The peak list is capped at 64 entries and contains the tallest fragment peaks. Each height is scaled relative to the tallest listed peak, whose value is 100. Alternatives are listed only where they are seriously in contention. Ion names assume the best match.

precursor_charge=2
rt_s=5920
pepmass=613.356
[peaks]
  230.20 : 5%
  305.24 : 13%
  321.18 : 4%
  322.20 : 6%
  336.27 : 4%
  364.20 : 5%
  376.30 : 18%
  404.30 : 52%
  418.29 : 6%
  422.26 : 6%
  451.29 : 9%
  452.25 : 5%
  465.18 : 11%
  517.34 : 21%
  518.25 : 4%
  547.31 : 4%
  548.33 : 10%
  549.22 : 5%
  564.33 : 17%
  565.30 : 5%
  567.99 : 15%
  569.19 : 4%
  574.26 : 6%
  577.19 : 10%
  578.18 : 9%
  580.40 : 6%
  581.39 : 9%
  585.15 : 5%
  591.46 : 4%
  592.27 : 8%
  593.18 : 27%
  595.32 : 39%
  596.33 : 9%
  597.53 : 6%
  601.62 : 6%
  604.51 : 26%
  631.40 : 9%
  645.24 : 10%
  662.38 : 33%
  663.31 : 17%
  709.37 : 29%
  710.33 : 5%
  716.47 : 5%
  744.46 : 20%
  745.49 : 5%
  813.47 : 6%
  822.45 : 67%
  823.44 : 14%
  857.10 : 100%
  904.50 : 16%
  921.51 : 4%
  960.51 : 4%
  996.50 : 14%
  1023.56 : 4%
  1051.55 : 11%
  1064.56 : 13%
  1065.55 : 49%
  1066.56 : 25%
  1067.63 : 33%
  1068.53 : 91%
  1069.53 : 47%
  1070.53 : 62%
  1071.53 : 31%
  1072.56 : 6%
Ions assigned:
- y7, 822.45
- b1, 404.30
- y4, 595.32
- y6, 709.37
- parent-18(2+), 604.51
- b2, 517.34
- b5, 744.46
- a1, 376.30
- b6, 904.50
- y7 iso1, 823.44
- y2-17, 305.24
- y3-17, 465.18
- b7, 1051.55
- y4 iso1, 596.33
- b4, 631.40
- b3, 574.26
- y2, 322.20
- a5, 716.47
- y6 iso1, 710.33
- b5 iso1, 745.49
- b2 iso1, 518.25
Top hit: (+304.21)-VIGGIC(+57.02)FR - 0.99
Theoretical neutral mass: 1224.6974 Da
Intensity explained: 34%
Observed mass: 1224.697 Da
Stretches of unproven order: none

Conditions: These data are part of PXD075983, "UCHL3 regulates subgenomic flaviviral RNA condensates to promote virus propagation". This sample is of Homo sapiens origin. Experimental condition: strain: HEK293; material: streptavidin pulldown of cell lysate; extract: biotinylated proteins (BASU proximity labelling, streptavidin enrichment); mixed conditions: ZIKV sfRNA-BoxB or control RNA motif, Zika virus or mock infection. Proteolysis: trypsin. Precursors were fragmented using CID; instrument: Q Exactive HF. The fragment scans are low resolution (about ±0.5 m/z).